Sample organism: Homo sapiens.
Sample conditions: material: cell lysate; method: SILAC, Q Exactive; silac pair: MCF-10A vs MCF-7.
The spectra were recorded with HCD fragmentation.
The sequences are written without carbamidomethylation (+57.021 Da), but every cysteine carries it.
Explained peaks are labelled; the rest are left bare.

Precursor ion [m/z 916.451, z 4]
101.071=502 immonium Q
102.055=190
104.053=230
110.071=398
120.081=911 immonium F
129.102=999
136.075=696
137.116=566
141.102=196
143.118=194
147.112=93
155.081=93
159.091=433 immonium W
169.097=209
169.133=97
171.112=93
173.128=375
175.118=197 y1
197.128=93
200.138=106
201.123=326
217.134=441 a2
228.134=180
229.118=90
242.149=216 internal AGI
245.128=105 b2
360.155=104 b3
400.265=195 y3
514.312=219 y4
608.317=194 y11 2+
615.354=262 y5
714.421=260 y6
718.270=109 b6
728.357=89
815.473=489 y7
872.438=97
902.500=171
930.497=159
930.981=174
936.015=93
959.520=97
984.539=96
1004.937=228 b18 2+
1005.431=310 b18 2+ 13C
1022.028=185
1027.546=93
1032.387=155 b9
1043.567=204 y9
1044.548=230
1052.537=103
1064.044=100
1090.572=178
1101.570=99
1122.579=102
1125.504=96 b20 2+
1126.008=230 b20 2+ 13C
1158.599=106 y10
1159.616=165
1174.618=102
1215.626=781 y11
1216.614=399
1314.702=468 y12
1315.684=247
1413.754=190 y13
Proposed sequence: PFDQDDWGAWQKFTASAGIQVVGDDLTVTNPKR
Match probability: 0.98
Modifications: none
Share of listed intensity explained: 47%
Cleavages seen: 16 of 32
Source protein: Alpha-enolase (ENO1, P06733)
Residues: 295-327
Protein's organism: Homo sapiens